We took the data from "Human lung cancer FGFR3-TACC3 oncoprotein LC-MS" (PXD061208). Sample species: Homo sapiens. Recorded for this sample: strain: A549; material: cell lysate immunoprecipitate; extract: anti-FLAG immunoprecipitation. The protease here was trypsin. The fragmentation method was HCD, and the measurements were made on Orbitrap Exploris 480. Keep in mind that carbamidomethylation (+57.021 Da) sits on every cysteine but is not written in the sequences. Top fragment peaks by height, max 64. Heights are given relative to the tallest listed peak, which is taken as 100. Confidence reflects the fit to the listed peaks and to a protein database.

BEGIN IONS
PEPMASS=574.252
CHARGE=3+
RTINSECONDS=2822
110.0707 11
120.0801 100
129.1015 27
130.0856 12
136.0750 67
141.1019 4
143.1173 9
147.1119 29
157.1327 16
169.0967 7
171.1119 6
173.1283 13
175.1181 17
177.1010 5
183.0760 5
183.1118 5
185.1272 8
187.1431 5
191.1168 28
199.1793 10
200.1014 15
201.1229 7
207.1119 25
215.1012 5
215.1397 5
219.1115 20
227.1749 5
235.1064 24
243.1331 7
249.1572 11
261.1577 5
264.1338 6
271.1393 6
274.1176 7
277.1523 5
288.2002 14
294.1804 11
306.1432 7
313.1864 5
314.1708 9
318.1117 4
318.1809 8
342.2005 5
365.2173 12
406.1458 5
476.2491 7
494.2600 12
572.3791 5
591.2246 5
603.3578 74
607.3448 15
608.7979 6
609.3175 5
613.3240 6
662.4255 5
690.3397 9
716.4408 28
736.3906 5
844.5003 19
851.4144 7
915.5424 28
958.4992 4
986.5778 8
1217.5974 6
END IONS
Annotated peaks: y1 +K = 147.1119 | y2 +F = 294.1804 | y3 +A = 365.2173 | y3++ = 183.1118 | y4 +E = 494.2600 | y5 +L = 607.3448 | y6 +E = 736.3906 | y7 +D = 851.4144 | y1-H2O = 129.1015 | y1-NH3 = 130.0856 | y2-NH3 = 277.1523 | y4-H2O = 476.2491 | b2-H2O = 274.1176 | b3-NH3 = 406.1458 | b5-H2O = 591.2246 | a2 = 264.1338 | LEA internal = 314.1708 | MEG internal = 318.1117 | immonium F = 120.0801 | immonium Y = 136.0750
Candidates: {"QYMEGFNDELEAFK": "99%"}
Modifications: none | Chemical formula: C77H109N17O26S | Calculated mass: 1719.7450 Da | Explained intensity: 40% | Cleavages seen: 7 of 13 | Order not fixed by the main ion series: Q1-N7